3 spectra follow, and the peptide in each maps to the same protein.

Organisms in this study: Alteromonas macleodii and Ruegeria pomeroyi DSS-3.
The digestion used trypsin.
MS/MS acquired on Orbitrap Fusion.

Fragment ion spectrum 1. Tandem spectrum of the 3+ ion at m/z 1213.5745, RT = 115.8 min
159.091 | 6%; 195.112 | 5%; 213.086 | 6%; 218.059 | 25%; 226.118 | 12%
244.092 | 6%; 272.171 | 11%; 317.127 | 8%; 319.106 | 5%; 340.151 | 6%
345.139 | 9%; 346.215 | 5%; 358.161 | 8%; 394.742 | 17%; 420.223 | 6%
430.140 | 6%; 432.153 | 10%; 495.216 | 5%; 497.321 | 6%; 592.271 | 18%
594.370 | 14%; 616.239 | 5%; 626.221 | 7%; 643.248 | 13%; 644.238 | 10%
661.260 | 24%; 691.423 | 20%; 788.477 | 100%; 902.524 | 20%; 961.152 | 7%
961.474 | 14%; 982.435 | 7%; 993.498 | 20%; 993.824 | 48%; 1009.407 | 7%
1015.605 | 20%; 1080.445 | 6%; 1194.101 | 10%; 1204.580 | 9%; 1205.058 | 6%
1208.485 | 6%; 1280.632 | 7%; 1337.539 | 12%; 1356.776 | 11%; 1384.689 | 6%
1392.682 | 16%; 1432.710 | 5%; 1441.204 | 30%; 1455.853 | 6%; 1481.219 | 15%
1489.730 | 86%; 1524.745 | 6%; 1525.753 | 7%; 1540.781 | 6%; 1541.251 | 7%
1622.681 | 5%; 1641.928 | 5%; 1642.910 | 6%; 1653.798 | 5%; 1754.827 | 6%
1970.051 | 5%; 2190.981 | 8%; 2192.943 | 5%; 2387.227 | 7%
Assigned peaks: 272.171: y2 | 497.321: y4 | 594.370: y5 | 691.423: y6 | 346.215: y6++ | 788.477: y7 | 394.742: y7++ | 902.524: y8 | 1015.605: y9 | 1356.776: y12 | 1455.853: y13 | 1641.928: y14 | 1970.051: y17 | 1194.101: y21++ | 1392.682: y25++ | 1441.204: y26++ | 1489.730: y27++ | 218.059: b2 | 317.127: b3 | 432.153: b4 | 661.260: b6 | 1481.219: y27-NH3++ | 643.248: b6-H2O | 644.238: b6-NH3 | 195.112: int PP | 226.118: int PQ | 244.092: int DQ | 345.139: int DQT | 420.223: int PPPQ | 495.216: int PPQGD | 592.271: int PPPQGD | 159.091: W immonium
Sequence: GC[Carbamidomethyl]VDQTPPPQGDGC[Carbamidomethyl]AEAQEWVNNILNPPPPKPR
Confidence in the match: high

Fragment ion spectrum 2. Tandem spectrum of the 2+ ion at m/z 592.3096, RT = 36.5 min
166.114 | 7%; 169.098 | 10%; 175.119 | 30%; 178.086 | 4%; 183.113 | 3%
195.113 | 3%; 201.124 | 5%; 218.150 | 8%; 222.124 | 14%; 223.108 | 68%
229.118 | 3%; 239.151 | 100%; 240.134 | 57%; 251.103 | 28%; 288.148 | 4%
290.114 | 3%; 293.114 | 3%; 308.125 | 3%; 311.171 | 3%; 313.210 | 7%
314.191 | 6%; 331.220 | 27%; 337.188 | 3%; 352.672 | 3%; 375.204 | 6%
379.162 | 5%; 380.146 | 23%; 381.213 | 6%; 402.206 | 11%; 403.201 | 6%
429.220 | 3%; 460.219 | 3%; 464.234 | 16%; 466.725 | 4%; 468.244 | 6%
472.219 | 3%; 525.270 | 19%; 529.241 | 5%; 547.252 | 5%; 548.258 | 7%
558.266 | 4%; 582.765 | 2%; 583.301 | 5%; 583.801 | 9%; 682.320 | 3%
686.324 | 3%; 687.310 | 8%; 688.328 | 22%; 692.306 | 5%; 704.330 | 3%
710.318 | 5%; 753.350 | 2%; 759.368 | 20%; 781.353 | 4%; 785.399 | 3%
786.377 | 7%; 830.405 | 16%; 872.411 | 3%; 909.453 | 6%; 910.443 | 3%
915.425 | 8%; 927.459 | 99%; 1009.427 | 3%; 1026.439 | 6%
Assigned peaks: 218.150: y2 | 381.213: y3 | 468.244: y4 | 525.270: y5 | 688.328: y6 | 759.368: y7 | 830.405: y8 | 927.459: y9 | 464.234: y9++ | 402.206: b8++ | 201.124: y2-NH3 | 909.453: y9-H2O | 239.151: b2-H2O | 240.134: b2-NH3 | 337.188: b3-NH3 | 785.399: b8-H2O | 786.377: b8-NH3 | 583.301: p-H2O++ | 583.801: p-NH3++ | 169.098: int PA | 223.108: int SY-CO | 251.103: int SY | 290.114: int YGS-H2O | 308.125: int YGS | 379.162: int AYGS | 403.201: int PAAY | 460.219: int PAAYG | 547.252: int PAAYGS
Sequence: QKPAAYGSYAK
Confidence in the match: high

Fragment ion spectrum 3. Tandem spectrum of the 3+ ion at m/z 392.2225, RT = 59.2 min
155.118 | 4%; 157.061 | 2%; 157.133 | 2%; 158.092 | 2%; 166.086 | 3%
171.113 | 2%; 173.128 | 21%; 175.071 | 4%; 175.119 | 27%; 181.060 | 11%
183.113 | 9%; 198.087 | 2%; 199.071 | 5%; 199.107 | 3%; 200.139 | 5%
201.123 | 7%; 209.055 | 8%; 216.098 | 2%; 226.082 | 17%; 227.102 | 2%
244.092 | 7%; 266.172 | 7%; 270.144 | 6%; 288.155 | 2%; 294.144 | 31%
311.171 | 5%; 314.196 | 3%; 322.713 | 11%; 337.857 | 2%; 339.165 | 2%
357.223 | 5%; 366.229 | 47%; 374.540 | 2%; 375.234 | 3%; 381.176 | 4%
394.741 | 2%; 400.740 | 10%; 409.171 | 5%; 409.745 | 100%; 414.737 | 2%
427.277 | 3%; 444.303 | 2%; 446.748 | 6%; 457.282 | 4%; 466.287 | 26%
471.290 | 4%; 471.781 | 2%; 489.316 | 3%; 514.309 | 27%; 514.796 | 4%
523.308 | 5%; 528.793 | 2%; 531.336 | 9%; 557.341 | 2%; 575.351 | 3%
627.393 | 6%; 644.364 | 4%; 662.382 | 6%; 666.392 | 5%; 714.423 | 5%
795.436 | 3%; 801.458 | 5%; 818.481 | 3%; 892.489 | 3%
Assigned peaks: 175.119: y1 | 444.303: y3 | 531.336: y4 | 266.172: y4++ | 322.713: y5++ | 366.229: y6++ | 818.481: y7 | 409.745: y7++ | 466.287: y8++ | 523.308: y9++ | 244.092: b2 | 158.092: y1-NH3 | 314.196: y2-NH3 | 427.277: y3-NH3 | 514.309: y4-NH3 | 627.393: y5-NH3 | 714.423: y6-NH3 | 357.223: y6-H2O++ | 801.458: y7-NH3 | 400.740: y7-H2O++ | 457.282: y8-H2O++ | 514.796: y9-NH3++ | 226.082: b2-H2O | 339.165: b3-H2O | 216.098: a2 | 157.061: int SS-H2O | 173.128: int IS-CO | 175.071: int SS | 183.113: int IS-H2O | 201.123: int IS | 270.144: int ISS-H2O | 288.155: int ISS
Sequence: ENISSISLRR
Confidence in the match: high

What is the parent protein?
Murein endopeptidase (mepA, Q5LWS6, Ruegeria pomeroyi).

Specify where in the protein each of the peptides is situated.
QKPAAYGSYAK (41-51), ENISSISLRR (147-156), GCVDQTPPPQGDGCAEAQEWVNNILNPPPPKPR (232-264).

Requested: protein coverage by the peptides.
The protein has 293 residues and they cover 54 of them (18%).